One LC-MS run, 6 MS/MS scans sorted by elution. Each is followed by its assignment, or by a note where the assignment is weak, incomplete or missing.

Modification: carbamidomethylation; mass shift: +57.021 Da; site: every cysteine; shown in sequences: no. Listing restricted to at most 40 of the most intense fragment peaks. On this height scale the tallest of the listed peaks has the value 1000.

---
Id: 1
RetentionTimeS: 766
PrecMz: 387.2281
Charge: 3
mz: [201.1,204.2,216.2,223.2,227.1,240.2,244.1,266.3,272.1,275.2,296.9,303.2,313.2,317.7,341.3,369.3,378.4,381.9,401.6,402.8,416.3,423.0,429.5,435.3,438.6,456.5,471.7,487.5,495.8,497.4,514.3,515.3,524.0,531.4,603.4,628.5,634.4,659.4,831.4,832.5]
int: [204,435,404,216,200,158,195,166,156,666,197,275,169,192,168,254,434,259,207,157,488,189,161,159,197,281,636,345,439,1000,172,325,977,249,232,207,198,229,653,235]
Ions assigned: 524.0 is y10 2+; 275.2 is y3; 831.4 is y8; 416.3 is b4 or y8 2+; 204.2 is y2; 487.5 is y5; 832.5 is y8 isotope; 201.1 is b2; 244.1 is y5 2+
Candidates:
1) ISQSEKVIAGK - likely, 80%
2) something else - long shot, 20%

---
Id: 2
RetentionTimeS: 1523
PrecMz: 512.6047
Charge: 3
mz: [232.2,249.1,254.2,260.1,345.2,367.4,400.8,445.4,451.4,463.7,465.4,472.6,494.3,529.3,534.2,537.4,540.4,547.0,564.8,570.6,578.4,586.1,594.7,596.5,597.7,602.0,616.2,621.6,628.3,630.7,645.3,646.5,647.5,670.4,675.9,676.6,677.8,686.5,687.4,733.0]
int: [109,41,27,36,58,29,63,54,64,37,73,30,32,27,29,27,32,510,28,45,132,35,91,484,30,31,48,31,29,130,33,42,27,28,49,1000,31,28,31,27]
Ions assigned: 676.6 is y11 2+; 547.0 is y9 2+; 596.5 is y10 2+; 232.2 is y2; 465.4 is y8 2+; 400.8 is y7 2+; 345.2 is b3; 687.4 is y6; 733.0 is y12 2+
Candidates:
1) ALCVYEIAVREGR - near certain, 99%
Formula: C66H110N20O20S
Backbone bonds with an ion: 8 of 12
Source protein: Uncharacterized helicase C28H8.3 (C28H8.3, Q09475)
Residues: 667-679

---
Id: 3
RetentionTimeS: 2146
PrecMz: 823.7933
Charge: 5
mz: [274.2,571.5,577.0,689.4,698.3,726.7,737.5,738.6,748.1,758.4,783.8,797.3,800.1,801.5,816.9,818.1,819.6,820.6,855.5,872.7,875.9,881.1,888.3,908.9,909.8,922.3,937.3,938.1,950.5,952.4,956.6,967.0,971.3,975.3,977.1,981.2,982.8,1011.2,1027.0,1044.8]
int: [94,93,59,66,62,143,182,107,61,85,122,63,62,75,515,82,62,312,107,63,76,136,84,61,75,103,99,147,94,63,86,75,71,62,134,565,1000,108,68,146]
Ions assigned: nothing assigned
Candidates: not identified

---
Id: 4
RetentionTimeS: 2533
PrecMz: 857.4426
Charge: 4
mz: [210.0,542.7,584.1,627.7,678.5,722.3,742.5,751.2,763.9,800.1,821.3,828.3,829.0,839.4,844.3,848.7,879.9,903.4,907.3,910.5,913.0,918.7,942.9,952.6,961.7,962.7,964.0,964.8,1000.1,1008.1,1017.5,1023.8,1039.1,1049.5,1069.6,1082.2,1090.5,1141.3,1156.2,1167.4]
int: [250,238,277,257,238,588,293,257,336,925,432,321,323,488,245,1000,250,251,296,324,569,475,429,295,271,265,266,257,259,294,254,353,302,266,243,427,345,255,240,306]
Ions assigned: nothing assigned
Candidates: unassigned

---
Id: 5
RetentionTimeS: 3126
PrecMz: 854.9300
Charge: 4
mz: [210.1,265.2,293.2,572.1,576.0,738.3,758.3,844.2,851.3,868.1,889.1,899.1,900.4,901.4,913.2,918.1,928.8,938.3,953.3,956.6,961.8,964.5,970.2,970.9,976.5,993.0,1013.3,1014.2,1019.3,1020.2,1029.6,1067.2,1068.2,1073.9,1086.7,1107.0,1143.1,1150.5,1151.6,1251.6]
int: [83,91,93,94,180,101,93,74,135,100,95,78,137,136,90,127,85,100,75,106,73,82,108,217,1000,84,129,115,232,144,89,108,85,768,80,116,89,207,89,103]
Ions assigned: 976.5 is b24 3+ or y24 3+; 1073.9 is y26 3+; 1019.3 is y25 3+; 1150.5 is y9; 576.0 is y9 2+; 1013.3 is y16 2+ or y25-H2O 3+; 970.2 is b16 2+; 1251.6 is y10; 738.3 is y6; 1151.6 is y9 isotope; 1086.7 is y17 2+; 961.8 is b16-NH3 2+
Candidates:
1) VVYEPSELAQEFRKFDLNTPWETFPAFR - very likely, 90%
Formula: C161H230N38O45
Backbone bonds with an ion: 7 of 27
Source protein: NADH dehydrogenase [ubiquinone] iron-sulfur protein 3, mitochondrial (nuo-2, Q86NC2)
Residues: 216-243

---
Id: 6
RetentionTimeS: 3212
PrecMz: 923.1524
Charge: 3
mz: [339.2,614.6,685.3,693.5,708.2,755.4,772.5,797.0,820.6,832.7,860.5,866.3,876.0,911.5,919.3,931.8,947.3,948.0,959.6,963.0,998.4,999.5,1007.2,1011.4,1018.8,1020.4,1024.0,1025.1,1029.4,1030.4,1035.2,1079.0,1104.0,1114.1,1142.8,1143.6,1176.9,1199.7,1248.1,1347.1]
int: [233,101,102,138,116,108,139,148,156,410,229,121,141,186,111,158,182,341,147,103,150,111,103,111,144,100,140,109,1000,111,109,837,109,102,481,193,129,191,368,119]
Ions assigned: 1029.4 is y18 2+; 1079.0 is y19 2+; 1142.8 is y20 2+; 1248.1 is y22 2+; 948.0 is y17 2+; 931.8 is b9; 820.6 is y7-NH3; 1018.8 is b10; 876.0 is y15 2+; 693.5 is b7-H2O; 1176.9 is b12; 919.3 is y16 2+; 685.3 is b14-H2O 2+; 1020.4 is y18-H2O 2+
Candidates:
1) DGTPLQVYGSGTPLRQFIYSIDLAR - very likely, 90%
Formula: C125H195N33O38
Backbone bonds with an ion: 8 of 24
Source protein: GDP-L-fucose synthase (ger-1, G5EER4)
Residues: 195-219

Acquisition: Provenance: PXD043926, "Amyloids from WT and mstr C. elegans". The biological material was derived from Caenorhabditis elegans. The sample: strain: N2; genotype: wild type; material: whole worms; time: young adult; extract: amyloid enrichment (water-recovered, NaCl-precipitated insoluble fraction). Cleaved with trypsin. Data were collected with HCD fragmentation on Orbitrap Fusion Lumos. MS2 resolution: low (0.5 m/z tolerance).